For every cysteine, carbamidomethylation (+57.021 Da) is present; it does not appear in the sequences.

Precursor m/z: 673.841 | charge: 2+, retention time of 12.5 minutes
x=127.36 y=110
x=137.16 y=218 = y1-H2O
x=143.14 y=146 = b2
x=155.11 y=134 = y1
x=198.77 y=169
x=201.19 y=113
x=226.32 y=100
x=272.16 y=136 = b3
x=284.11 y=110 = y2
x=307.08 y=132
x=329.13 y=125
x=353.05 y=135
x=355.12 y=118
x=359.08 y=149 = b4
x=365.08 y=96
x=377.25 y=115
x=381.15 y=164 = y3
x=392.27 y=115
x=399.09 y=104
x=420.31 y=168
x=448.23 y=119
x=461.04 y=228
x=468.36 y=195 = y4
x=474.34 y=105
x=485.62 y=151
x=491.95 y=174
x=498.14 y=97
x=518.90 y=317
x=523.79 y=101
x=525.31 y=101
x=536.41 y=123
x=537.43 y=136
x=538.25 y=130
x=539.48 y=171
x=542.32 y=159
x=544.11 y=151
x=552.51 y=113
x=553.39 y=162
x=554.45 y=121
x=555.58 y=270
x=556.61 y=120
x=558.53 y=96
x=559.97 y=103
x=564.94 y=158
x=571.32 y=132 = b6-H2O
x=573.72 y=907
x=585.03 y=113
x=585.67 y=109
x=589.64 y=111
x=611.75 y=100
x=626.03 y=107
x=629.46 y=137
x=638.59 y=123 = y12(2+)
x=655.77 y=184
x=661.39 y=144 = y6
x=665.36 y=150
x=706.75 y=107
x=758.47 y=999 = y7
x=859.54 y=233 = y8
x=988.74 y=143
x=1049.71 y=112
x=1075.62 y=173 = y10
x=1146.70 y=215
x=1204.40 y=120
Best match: AAESETPGK[Label:13C(6)15N(2)]SPEK[Label:13C(6)15N(2)]
Conf.: high
Elemental formula: C43[13C]12H91N11[15N]4O23; Matched intensity: 29%; Backbone bonds with an ion: 11 of 12; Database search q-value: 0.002; From protein: Ribosomal L1 domain-containing protein 1 (RSL1D1, O76021); Organism: Homo sapiens

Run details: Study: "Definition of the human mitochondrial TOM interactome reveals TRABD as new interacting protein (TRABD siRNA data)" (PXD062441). The sample was taken from Homo sapiens. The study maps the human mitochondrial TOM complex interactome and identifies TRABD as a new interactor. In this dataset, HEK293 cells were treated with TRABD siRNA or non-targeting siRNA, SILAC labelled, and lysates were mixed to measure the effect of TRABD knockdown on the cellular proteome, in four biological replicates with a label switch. Conditions of this sample: strain: HEK293 Flp-In T-REx; material: whole cell lysate; medium: SILAC DMEM high glucose with 10% dialyzed FBS; time: 72 h after siRNA transfection; silac mix: TRABD siRNA versus non-targeting siRNA. The digesting enzyme was trypsin. Which instrument and fragmentation? Orbitrap Ascend and HCD. MS2 resolution: low (0.5 m/z tolerance).